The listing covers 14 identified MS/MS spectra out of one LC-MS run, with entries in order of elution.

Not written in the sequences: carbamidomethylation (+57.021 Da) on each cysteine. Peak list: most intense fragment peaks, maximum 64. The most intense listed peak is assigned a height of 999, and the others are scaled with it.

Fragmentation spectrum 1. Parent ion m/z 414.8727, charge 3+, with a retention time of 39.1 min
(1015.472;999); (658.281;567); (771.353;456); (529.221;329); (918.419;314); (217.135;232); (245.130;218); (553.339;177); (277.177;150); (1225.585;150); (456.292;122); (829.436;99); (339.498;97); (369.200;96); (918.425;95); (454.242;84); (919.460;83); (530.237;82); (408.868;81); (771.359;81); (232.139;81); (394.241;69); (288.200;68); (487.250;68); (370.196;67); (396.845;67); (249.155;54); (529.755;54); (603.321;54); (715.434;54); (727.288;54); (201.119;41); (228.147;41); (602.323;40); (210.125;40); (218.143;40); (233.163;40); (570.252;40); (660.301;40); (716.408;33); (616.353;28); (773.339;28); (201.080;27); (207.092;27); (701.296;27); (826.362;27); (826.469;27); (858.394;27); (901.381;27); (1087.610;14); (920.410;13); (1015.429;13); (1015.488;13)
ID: QVPFIECHGR
Reliability: very high, 99%
Molecular formula: C54H83N17O15S
Ion assignments: {"b2-H2O": 210.125, "internal PF-CO": 217.135, "y2": 232.139, "internal PF": 245.130, "y3": 369.200, "parent-H2O+++": 408.868, "b4-H2O": 454.242, "y4": 529.221, "y5": 658.281, "y6": 771.359, "y7-NH3": 901.381, "y7": 918.425, "y8": 1015.472}

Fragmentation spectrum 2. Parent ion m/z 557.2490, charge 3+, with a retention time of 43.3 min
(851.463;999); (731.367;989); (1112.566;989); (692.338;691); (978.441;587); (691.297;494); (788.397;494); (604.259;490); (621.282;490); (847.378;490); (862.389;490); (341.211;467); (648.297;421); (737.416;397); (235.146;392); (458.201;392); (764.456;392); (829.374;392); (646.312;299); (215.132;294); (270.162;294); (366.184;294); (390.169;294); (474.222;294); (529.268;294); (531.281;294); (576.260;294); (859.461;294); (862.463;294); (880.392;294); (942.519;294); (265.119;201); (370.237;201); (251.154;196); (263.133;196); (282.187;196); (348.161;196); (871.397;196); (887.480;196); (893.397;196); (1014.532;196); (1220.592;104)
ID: SPYEVDVGMAQGDSSK
Reliability: high, 90%
Molecular formula: C69H108N18O28S
Ion assignments: {"b3": 348.161, "internal PYE": 390.169, "b5": 576.260, "y6-NH3": 604.259, "y6": 621.282, "b6": 691.297, "y7": 692.338, "b8-H2O": 829.374, "b8": 847.378, "y9-H2O": 862.389, "y9": 880.392, "b9": 978.441}

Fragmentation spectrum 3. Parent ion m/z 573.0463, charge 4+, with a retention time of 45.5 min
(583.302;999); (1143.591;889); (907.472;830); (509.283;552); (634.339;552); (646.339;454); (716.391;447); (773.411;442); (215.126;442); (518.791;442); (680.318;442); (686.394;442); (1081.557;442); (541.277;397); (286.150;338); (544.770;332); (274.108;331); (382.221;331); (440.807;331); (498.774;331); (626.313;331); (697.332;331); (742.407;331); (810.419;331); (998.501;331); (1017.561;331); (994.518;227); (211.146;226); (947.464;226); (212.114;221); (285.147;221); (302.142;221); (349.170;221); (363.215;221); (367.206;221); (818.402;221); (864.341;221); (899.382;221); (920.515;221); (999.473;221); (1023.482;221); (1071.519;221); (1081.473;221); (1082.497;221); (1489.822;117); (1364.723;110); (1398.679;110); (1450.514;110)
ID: LPVDCSKPTPLSSPLNGVHDR
Reliability: high, 90%
Molecular formula: C98H161N29O32S
Ion assignments: {"b2": 211.146, "y6++": 349.170, "y10++": 541.277, "y5": 583.302, "y12++": 646.339, "y6-NH3": 680.318, "y6": 697.332, "y7": 810.419, "y8": 907.472, "y9": 994.518, "b9": 998.501, "y10": 1081.557}

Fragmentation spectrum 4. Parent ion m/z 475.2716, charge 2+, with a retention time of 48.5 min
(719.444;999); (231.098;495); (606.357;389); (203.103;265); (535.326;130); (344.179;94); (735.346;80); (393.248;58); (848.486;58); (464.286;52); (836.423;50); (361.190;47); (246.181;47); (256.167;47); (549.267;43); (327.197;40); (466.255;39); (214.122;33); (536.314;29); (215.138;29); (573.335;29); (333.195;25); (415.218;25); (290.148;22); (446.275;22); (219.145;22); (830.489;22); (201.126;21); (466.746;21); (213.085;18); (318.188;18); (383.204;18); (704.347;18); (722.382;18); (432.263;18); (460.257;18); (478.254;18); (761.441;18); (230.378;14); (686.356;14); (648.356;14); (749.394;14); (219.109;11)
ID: TELAAAFVK
Reliability: very high, 99%
Molecular formula: C44H72N10O13; Protein match: Pro-cathepsin H (ctsh, A0A060YPS5)
Ion assignments: {"a2": 203.103, "b2-H2O": 213.085, "b2": 231.098, "y2": 246.181, "internal LAA": 256.167, "internal AAF": 290.148, "b3": 344.179, "y3": 393.248, "b4": 415.218, "y4-H2O": 446.275, "y4": 464.286, "y5": 535.326, "y6": 606.357, "b7-H2O": 686.356, "y7": 719.444, "y8": 848.486}

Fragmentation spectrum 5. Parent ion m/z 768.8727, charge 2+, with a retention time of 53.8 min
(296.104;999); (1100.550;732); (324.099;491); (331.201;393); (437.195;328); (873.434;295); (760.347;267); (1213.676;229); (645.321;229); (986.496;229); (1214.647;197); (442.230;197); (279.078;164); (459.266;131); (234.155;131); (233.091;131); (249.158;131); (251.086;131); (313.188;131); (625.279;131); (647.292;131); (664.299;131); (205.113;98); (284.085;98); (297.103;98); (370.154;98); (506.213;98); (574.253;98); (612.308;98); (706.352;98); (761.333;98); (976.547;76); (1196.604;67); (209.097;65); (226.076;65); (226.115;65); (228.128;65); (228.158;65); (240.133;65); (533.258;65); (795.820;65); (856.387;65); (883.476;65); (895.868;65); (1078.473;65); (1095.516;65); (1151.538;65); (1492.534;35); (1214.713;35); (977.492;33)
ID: CYINLIDGEQPSK
Reliability: very high, 99%
Molecular formula: C66H105N17O23S
Ion assignments: {"a2": 296.104, "y3-H2O": 313.188, "b2": 324.099, "y3": 331.201, "y4-NH3": 442.230, "y6": 645.321, "b5-NH3": 647.292, "y7": 760.347, "y8": 873.434, "y9": 986.496, "b9": 1078.473, "y10": 1100.550, "y11-NH3": 1196.604}

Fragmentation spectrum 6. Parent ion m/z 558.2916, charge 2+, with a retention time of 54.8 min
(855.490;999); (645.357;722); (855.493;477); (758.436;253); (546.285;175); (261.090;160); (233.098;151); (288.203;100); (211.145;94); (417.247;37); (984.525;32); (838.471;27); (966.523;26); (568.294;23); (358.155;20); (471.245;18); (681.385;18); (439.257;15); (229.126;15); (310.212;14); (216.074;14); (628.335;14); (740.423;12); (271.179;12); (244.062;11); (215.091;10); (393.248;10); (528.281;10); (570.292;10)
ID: MEPIVEELR
Reliability: very high, 99%
Molecular formula: C48H82N12O16S
Ion assignments: {"internal PI": 211.145, "a2": 233.098, "b2": 261.090, "y2-NH3": 271.179, "y2": 288.203, "internal PIV": 310.212, "y3": 417.247, "internal EPIV": 439.257, "internal IVEE": 471.245, "y4-H2O": 528.281, "y4": 546.285, "internal PIVEE": 568.294, "b5": 570.292, "y5-NH3": 628.335, "y5": 645.357, "internal PIVEEL": 681.385, "y6-H2O": 740.423, "y6": 758.436, "y7-NH3": 838.471, "y7": 855.493, "y8-H2O": 966.523, "y8": 984.525}

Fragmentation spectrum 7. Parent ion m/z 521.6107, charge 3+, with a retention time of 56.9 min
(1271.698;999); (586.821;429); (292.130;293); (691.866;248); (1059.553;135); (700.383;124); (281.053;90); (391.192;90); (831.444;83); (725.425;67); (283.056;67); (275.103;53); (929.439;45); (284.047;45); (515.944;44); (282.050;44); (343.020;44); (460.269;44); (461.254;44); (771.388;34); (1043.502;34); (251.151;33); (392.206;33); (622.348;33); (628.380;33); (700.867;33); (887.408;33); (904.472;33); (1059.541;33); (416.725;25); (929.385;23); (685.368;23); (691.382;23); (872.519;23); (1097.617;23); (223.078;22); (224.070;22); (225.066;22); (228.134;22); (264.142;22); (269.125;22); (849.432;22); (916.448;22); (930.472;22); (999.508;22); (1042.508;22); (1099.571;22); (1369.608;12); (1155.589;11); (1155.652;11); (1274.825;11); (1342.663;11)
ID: YQVIIDELERER
Reliability: very high, 99%
Molecular formula: C68H111N19O23
Ion assignments: {"internal QV": 228.134, "b2-NH3": 275.103, "b2": 292.130, "b3": 391.192, "y3": 460.269, "parent-NH3+++": 515.944, "y9++": 586.821, "y5-NH3": 685.368, "y11-H2O++": 691.382, "y11-NH3++": 691.866, "y11++": 700.383, "y6": 831.444, "y7-NH3": 929.439, "y8-NH3": 1042.508, "y8": 1059.541, "y9-NH3": 1155.589, "y10": 1271.698}

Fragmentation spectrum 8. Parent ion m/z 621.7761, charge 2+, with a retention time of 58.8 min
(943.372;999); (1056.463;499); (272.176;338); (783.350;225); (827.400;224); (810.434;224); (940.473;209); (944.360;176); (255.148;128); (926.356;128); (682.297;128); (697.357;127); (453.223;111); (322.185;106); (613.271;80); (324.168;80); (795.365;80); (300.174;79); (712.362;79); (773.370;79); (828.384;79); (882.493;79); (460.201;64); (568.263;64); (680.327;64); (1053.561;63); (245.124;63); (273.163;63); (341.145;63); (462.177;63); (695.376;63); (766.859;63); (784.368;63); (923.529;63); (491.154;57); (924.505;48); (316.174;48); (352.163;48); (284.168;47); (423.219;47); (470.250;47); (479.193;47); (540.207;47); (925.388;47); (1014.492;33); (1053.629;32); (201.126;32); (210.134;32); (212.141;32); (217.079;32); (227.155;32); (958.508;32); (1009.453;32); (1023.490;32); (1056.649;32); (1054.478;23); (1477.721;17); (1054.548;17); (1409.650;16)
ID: WICTNDMFR
Reliability: very high, 99%
Molecular formula: C54H79N15O15S2; Protein match: Nuclear transport factor 2 (NTF2, C1BI16)
Ion assignments: {"a2": 272.176, "b2": 300.174, "y2": 322.185, "y3": 453.223, "b3": 460.201, "internal CTND": 491.154, "y4": 568.263, "parent-NH3++": 613.271, "y5": 682.297, "y6": 783.350, "y7-NH3": 926.356, "y7": 943.372, "y8": 1056.463}

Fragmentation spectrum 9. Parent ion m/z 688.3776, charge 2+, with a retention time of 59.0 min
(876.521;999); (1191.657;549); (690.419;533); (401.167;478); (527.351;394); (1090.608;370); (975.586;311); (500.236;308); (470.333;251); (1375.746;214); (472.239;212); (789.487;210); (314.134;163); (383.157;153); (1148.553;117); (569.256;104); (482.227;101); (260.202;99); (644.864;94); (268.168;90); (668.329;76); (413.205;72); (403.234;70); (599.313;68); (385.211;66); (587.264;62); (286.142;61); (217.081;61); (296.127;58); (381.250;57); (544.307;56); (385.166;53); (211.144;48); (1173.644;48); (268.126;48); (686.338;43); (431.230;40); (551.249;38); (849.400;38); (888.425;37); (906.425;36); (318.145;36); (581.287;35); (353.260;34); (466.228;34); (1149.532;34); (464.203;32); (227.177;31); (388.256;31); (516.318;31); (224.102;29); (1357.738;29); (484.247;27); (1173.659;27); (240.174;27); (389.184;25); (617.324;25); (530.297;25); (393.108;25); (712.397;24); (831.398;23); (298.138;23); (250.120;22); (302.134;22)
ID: SPTDVSVYGPLLK
Reliability: very high, 99%
Molecular formula: C63H102N14O20
Ion assignments: {"internal PL": 211.144, "internal TD": 217.081, "internal LL": 227.177, "y2": 260.202, "b3-H2O": 268.126, "internal GPL": 268.168, "b3": 286.142, "internal DVS": 302.134, "internal PTD": 314.134, "internal YGP": 318.145, "internal GPLL": 381.250, "b4-H2O": 383.157, "b4": 401.167, "internal PTDV": 413.205, "internal YGPL": 431.230, "y4": 470.333, "a5": 472.239, "b5-H2O": 482.227, "b5": 500.236, "y5": 527.351, "b6-H2O": 569.256, "b6": 587.264, "y12++": 644.864, "b7-H2O": 668.329, "b7": 686.338, "y6": 690.419, "y7": 789.487, "b8-H2O": 831.398, "b8": 849.400, "y8": 876.521, "b9-H2O": 888.425, "b9": 906.425, "y9": 975.586, "y10": 1090.608, "y11-H2O": 1173.659, "y11": 1191.657, "parent": 1375.746}

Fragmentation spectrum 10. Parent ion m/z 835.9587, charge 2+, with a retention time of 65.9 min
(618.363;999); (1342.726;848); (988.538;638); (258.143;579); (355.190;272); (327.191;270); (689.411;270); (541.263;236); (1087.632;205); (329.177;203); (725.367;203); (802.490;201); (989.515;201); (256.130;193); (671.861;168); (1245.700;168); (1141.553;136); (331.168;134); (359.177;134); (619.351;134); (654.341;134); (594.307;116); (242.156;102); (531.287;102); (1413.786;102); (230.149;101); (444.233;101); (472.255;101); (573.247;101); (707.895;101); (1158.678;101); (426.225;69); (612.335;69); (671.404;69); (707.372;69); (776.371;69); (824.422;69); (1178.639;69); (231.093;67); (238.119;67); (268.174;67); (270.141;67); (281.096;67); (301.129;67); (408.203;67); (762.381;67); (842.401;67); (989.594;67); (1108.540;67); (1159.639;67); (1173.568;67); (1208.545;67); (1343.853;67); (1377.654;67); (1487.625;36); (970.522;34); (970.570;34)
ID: SAVAPSAVGELAPGGFLK
Reliability: high, 90%
Molecular formula: C76H123N19O23
Ion assignments: {"a3": 230.149, "internal APS-H2O": 238.119, "internal APS": 256.130, "b3": 258.143, "b4": 329.177, "internal PGGFL": 472.255, "internal PSAVGE": 541.263, "y6": 618.363, "y14++": 671.861, "y7": 689.411, "y8": 802.490, "y10-H2O": 970.522, "y10": 988.538, "y11": 1087.632, "y13": 1245.700, "y14": 1342.726, "y15": 1413.786}

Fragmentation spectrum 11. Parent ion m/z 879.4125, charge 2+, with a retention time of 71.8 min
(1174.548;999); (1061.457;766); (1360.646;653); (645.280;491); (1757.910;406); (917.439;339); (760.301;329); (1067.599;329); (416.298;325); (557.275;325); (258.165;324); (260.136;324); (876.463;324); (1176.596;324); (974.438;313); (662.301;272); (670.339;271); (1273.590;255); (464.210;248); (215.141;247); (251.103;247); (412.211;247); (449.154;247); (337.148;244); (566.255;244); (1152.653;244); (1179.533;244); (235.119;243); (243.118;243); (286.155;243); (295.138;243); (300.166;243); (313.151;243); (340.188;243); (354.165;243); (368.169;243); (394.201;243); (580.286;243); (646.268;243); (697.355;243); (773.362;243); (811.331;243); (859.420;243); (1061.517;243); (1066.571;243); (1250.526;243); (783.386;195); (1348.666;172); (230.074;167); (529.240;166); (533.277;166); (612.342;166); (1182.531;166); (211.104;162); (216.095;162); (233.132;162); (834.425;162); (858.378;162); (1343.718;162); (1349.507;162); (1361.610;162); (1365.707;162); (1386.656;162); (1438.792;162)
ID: GDPQSVISTIDYFCR
Reliability: high, 90%
Molecular formula: C76H116N20O26S; Protein match: Catechol O-methyltransferase (comta, A0A060Y6L8)
Ion assignments: {"internal PQS-H2O": 295.138, "internal PQS": 313.151, "b6-H2O": 566.255, "y4": 645.280, "b7": 697.355, "y5": 760.301, "y7": 974.438, "y8": 1061.457, "y9": 1174.548, "y11": 1360.646}

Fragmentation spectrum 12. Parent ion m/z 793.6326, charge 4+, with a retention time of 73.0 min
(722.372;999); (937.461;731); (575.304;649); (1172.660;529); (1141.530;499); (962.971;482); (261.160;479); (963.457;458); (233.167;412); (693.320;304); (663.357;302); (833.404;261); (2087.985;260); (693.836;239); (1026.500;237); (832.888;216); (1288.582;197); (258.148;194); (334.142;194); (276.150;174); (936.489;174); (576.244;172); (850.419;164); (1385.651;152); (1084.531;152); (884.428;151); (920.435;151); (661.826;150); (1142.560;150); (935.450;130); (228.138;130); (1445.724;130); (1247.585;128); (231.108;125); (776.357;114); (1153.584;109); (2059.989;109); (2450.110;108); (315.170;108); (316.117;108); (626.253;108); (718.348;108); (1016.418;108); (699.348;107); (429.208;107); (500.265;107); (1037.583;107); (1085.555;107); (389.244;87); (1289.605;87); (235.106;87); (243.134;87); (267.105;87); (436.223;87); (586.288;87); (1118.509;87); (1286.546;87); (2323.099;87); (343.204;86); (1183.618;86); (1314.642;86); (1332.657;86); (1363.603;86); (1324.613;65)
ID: IFIGGLKDDIEDEHLNDYFSQFGEIEK
Reliability: high, 90%
Molecular formula: C144H211N33O48
Ion assignments: {"a2": 233.167, "internal FS": 235.106, "internal IE": 243.134, "y2-H2O": 258.148, "b2": 261.160, "y2": 276.150, "internal FGE": 334.142, "y3": 389.244, "y4-H2O": 500.265, "y5": 575.304, "y6": 722.372, "y7-NH3": 833.404, "y7": 850.419, "y8-NH3": 920.435, "y8": 937.461, "b17++": 962.971, "y9": 1084.531, "b11-H2O": 1183.618, "y10": 1247.585, "b13": 1445.724, "a18": 2059.989, "b18": 2087.985, "b21": 2450.110}

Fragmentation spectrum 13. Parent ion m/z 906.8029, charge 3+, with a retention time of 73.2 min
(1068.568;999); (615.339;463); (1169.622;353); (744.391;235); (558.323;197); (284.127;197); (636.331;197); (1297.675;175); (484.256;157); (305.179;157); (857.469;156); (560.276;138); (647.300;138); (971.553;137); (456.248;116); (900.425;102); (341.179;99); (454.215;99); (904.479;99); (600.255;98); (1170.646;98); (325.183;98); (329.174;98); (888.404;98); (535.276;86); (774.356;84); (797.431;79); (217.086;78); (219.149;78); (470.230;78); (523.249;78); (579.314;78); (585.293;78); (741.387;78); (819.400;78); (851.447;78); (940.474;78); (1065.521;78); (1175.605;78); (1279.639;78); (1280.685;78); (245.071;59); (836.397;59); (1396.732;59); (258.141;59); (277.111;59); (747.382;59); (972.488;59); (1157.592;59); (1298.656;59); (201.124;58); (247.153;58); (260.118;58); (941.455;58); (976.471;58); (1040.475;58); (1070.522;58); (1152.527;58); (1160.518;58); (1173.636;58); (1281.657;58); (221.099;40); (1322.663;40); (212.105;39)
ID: GLSPDALYSATVFVQTPNLEGPGVSAK
Reliability: high, 90%
Molecular formula: C122H192N30O40
Ion assignments: {"y2-NH3": 201.124, "b3": 258.141, "y3": 305.179, "internal PGVS": 341.179, "b5": 470.230, "b6-H2O": 523.249, "y6": 558.323, "y7": 615.339, "b7-H2O": 636.331, "internal PDALYS": 647.300, "y8": 744.391, "y9": 857.469, "y11": 1068.568, "b12-H2O": 1157.592, "y12": 1169.622, "b12": 1175.605, "y13-H2O": 1279.639, "y13": 1297.675, "b13": 1322.663, "y14": 1396.732}

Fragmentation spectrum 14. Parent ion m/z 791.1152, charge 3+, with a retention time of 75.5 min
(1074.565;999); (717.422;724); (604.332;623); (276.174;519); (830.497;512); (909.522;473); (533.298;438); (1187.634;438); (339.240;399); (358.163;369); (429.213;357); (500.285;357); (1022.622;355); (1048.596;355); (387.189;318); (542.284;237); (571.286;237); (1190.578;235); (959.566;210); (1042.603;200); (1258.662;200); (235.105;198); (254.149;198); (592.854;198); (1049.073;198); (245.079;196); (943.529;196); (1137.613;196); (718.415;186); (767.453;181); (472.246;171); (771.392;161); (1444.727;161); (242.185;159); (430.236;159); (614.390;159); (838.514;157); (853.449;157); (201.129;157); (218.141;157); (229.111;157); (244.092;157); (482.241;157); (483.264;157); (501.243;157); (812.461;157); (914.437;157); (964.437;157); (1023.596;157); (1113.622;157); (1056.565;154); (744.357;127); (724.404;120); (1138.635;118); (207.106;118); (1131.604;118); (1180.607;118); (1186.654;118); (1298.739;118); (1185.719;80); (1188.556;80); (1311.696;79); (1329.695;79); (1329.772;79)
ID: FKPLKPSLMAALDELLASDIAK
Reliability: high, 90%
Molecular formula: C109H183N25O31S
Ion assignments: {"b2": 276.174, "internal KPL": 339.240, "internal LDE": 358.163, "internal LASD": 387.189, "y5": 533.298, "b11++": 592.854, "y6": 604.332, "b5": 614.390, "y7": 717.422, "y8": 830.497, "y18++": 943.529, "b9": 1042.603, "y20++": 1048.596, "y10-H2O": 1056.565, "y10": 1074.565, "y11": 1187.634, "y13-H2O": 1311.696}

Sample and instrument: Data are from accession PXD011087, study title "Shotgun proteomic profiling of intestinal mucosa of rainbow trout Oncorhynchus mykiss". Sample source (organism): Oncorhynchus mykiss. Rainbow trout were bath-exposed to Yersinia ruckeri biotype 1 (CSF007-82) or biotype 2 (A7959-11), or mock-exposed to sterile broth, and the posterior intestinal mucosa was sampled to profile proteome changes. Pools of three fish form three biological replicates per group; these runs are the information-dependent acquisition runs at 3 days post exposure. The sample: material: posterior intestinal mucosa; treatment: mock exposure (sterile tryptic soya broth); time: 3 days post exposure; extract: FASP tryptic digest. Cleavage enzyme: trypsin. Instrument used: TripleTOF 5600.